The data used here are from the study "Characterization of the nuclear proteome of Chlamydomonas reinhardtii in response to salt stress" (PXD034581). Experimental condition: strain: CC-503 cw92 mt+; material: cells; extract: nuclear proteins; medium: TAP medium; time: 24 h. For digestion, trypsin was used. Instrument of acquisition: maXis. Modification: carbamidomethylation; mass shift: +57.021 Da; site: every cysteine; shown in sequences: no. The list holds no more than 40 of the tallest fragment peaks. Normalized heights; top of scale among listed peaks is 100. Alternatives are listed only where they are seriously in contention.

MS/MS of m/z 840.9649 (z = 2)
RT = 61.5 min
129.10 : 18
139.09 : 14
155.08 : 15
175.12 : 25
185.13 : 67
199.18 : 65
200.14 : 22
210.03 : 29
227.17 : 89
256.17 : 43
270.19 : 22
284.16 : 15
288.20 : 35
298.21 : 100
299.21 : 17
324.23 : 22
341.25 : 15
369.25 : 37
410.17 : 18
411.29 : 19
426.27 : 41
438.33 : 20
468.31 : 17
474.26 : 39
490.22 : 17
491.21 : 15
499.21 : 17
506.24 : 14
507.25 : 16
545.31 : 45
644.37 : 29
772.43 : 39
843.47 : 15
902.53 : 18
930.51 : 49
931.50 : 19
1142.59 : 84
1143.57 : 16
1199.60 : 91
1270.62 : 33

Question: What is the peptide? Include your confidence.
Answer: LLALAGPDSAGAVAGELR
Match confidence: 99%

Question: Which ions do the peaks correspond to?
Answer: 155.08 is GP internal, 175.12 is y1, 185.13 is LA internal, 199.18 is a2, 227.17 is b2, 288.20 is y2, 298.21 is b3, 411.29 is b4, 474.26 is y4, 545.31 is y5, 644.37 is y6, 772.43 is y8, 843.47 is y9, 930.51 is y10, 1142.59 is y12, 1199.60 is y13, 1270.62 is y14